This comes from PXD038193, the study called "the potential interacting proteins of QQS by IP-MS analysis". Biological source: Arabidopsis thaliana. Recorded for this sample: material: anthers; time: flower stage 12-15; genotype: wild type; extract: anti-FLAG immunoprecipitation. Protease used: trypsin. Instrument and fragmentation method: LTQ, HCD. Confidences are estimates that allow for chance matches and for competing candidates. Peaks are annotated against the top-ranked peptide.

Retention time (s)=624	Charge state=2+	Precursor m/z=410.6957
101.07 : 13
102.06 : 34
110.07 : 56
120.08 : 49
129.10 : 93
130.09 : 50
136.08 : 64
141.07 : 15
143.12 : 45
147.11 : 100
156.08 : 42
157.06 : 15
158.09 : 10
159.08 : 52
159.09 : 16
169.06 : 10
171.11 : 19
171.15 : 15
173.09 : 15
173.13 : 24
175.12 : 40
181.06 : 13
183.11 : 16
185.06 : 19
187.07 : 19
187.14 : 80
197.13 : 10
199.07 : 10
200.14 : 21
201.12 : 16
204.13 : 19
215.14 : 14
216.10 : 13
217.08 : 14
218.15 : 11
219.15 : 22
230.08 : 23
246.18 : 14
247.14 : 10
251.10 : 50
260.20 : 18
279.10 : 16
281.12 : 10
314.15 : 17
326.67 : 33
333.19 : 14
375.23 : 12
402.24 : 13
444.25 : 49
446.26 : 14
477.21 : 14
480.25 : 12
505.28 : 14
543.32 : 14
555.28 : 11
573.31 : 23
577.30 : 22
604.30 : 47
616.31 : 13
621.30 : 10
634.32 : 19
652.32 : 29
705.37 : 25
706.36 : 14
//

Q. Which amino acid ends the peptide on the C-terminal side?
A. Lysine, K.

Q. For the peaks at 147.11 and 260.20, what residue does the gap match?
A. The step is 113.09; leucine or isoleucine (L/I) has residue mass 113.08 and matches it.

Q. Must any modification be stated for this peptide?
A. No, nothing to report.

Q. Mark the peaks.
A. 147.11 [y1 +K] | 260.20 [y2 +I] | 446.26 [y4 +DA] | 577.30 [y5 +M] | 634.32 [y6 +G] | 187.07 [b2 +EG] | 129.10 [y1-H2O] | 130.09 [y1-NH3] | 616.31 [y6-H2O] | 169.06 [b2-H2O] | 102.06 [a1] | 159.08 [a2] | 216.10 [a3]

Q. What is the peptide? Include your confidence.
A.
1. EGGMDAIK (90%)

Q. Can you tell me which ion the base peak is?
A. Identity of m/z 147.11: y1 - the last residue (K), charge 1+.